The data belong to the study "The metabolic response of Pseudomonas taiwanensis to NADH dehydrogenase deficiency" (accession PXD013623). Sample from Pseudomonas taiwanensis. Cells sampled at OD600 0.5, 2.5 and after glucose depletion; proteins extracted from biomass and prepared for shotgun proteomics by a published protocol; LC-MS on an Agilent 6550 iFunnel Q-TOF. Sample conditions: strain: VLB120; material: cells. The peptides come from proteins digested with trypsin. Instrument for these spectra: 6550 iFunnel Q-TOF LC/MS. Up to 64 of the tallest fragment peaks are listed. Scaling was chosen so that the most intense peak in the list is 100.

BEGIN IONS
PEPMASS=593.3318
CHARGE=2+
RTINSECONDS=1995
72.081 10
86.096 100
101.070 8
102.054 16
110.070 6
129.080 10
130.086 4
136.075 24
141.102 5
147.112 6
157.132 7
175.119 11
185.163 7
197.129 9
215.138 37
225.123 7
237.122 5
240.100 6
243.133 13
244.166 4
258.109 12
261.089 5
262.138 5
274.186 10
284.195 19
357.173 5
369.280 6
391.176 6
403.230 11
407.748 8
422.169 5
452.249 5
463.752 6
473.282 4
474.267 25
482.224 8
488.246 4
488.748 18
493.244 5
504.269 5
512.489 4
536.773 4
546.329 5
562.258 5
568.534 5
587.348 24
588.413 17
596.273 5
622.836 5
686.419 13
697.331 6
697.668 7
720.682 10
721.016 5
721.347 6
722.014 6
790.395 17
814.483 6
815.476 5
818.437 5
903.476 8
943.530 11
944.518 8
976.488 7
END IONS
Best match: EIEQVLAEVR, highly likely
Mods: none; Calculated mass: 1184.6401 Da; Intensity explained: 55%; Bonds covered: 8 of 9; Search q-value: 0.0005; Observed mass: 1184.649 Da; Residues the ladder does not order: E1-I2
Peak annotations:
- 72.081: imm V
- 86.096: imm L/I
- 101.070: imm Q
- 102.054: a1
- 175.119: y1
- 215.138: a2
- 225.123: b2-18
- 240.100: internal-EQ-18
- 243.133: b2
- 258.109: internal-EQ
- 274.186: y2
- 284.195: internal-VLA
- 403.230: y3
- 407.748: y7(2+)
- 463.752: y8-17(2+)
- 474.267: y4
- 482.224: b4-18
- 587.348: y5
- 686.419: y6
- 814.483: y7
- 943.530: y8